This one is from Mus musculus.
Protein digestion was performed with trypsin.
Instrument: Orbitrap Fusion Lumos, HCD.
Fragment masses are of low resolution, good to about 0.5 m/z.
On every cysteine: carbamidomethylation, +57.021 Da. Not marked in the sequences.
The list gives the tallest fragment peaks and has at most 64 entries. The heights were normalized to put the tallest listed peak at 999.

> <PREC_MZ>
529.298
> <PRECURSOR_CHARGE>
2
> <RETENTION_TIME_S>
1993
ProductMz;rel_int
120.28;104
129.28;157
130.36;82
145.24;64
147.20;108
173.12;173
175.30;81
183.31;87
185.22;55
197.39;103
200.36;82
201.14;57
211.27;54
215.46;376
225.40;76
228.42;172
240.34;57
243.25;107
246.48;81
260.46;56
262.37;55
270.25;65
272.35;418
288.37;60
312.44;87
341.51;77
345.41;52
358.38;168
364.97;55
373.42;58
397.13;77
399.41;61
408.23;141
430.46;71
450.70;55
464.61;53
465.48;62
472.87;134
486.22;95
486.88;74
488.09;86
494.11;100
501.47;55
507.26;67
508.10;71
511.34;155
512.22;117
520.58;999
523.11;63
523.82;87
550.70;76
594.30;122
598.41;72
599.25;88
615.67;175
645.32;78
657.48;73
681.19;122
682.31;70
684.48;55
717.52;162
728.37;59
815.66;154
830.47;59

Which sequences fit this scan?
ELSIEKPNK - 0.99

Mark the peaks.
y1 147.20; y3 358.38; y4 486.22; y5 615.67; y6++ 364.97; y7 815.66; b2 243.25; y1-H2O 129.28; y5-NH3 598.41; b3-H2O 312.44; a2 215.46; p-H2O++ 520.58

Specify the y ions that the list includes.
y1, y3, y4, y5, y6 and y7.